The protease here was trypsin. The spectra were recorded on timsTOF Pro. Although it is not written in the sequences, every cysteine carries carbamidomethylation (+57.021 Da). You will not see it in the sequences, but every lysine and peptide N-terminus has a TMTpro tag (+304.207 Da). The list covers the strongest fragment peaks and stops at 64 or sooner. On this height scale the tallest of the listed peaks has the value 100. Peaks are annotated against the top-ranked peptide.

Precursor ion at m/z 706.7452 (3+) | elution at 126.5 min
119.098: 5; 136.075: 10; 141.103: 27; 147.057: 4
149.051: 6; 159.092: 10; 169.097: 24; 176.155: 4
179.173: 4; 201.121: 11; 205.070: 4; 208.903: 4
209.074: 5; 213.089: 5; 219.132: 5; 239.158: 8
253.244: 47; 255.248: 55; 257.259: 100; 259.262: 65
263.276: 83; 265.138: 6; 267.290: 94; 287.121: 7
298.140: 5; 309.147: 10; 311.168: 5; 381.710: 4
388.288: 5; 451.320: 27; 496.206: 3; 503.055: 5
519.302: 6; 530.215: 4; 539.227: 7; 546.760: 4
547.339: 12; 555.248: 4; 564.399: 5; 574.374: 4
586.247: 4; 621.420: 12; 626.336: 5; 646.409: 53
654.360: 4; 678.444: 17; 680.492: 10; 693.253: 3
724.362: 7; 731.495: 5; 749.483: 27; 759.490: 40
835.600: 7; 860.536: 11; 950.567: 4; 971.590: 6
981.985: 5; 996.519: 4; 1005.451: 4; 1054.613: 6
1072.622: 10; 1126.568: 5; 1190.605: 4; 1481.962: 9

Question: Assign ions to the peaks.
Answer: y1 +K 451.320 | y2 +L 564.399 | y3 +G 621.420 | y4 +G 678.444 | y5 +A 749.483 | b2 +IE 547.339 | b3 +V 646.409 | b4 +I 759.490 | b7 +PDT 1072.622 | b7-H2O 1054.613 | a4 731.495 | internal-PAE 298.140

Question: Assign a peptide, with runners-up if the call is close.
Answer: IEVIPDTPAEAGGLK
Confidence: 99%